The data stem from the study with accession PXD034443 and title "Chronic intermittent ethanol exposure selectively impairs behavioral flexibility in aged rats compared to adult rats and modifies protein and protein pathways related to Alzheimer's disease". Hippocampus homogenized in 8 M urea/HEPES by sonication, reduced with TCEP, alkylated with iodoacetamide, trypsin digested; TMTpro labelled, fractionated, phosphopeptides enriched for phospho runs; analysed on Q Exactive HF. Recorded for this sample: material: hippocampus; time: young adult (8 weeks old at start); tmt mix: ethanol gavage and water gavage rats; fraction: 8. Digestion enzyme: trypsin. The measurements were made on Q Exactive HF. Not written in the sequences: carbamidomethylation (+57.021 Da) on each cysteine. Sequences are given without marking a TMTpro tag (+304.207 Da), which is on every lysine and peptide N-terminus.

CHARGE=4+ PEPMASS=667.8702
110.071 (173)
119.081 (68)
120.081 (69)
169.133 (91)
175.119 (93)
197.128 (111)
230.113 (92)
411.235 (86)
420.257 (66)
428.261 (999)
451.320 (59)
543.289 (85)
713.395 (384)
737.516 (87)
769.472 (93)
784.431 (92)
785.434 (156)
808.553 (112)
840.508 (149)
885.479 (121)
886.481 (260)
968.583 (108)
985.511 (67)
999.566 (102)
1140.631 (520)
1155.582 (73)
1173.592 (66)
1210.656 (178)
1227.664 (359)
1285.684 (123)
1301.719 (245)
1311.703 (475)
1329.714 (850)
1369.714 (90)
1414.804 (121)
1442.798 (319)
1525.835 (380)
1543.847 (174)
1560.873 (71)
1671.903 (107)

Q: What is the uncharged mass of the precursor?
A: The neutral mass is 2667.452 Da, from (m/z − 1.00728) × 4.

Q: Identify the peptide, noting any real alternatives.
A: KACGDSTLTQITAGLDPVGR
Assignment confidence: 0.99
Other candidates: none

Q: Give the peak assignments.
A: 169.133 (int. PV-CO), 175.119 (y1+), 197.128 (int. PV), 230.113 (int. TQ), 411.235 (y4-NH3+), 428.261 (y4+), 543.289 (y5+), 713.395 (y7+), 737.516 (b1+), 784.431 (y8+), 808.553 (b2+), 885.479 (y9+), 968.583 (b3+), 1140.631 (b5+), 1227.664 (b6+)

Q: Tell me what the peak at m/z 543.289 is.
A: Ion y5+ is the peak at m/z 543.289: the last 5 residues (DPVGR), charge 1+.

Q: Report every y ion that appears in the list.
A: y1, y4, y5, y7, y8 and y9.

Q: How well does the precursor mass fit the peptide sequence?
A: theoretical_mz=667.8701; error=+0.2 ppm.